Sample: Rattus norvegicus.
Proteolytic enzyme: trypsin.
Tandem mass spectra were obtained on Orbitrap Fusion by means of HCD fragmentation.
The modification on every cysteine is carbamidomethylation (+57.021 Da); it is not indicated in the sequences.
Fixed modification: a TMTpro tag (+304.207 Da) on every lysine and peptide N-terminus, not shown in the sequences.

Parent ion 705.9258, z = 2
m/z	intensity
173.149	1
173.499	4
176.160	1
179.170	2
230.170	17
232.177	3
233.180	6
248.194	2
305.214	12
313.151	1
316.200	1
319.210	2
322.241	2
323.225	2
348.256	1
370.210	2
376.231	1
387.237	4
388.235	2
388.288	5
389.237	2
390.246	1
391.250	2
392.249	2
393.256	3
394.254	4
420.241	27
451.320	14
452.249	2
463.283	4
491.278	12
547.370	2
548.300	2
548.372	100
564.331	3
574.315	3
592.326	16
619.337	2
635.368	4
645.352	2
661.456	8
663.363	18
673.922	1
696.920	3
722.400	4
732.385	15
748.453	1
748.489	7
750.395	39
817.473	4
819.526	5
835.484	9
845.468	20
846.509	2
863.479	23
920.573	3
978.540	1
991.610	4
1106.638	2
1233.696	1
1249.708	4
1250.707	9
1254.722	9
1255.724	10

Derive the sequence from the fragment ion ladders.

The neutral mass is 1409.837 Da for the 2+ precursor at m/z 705.9258.

The y ions, taken from the C-terminus, build up from water plus a proton (19.018):
y1 451.320: +432.302 = K(+304.21)
y2 548.372: +97.052 = P
y3 661.456: +113.084 = L/I
y4 748.489: +87.033 = S
y5 819.526: +71.037 = A
y6 920.573: +101.047 = T
y7 991.610: +71.037 = A
Remainder from the last y ion to MH+: 419.23 = D with the terminal +304.21

b series, N-terminal end first, starting from the mass of a proton (1.007):
b1 420.241: +419.234 = D with the terminal +304.21
b2 491.278: +71.037 = A
b3 592.326: +101.048 = T
b4 663.363: +71.037 = A
b5 750.395: +87.032 = S
b6 863.479: +113.084 = L/I
Spacing between the final b ion and MH+ minus water: 529.35 = a gap that may be K(+304.21) + P (this step gives no order)

The matching sequence is DATASLPK, which has a calculated mass of 1409.838 Da. Caveat: nothing in these steps tells L from I.

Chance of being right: 0.99
Annotated peaks:
mz,ion
451.320,y1
548.372,y2
661.456,y3
748.489,y4
819.526,y5
920.573,y6
991.610,y7
420.241,b1
491.278,b2
592.326,b3
663.363,b4
750.395,b5
863.479,b6
574.315,b3-18
645.352,b4-18
732.385,b5-18
845.468,b6-18
392.249,a1
463.283,a2
564.331,a3
635.368,a4
722.400,a5
835.484,a6
696.920,p-18^2+
305.214,whole tag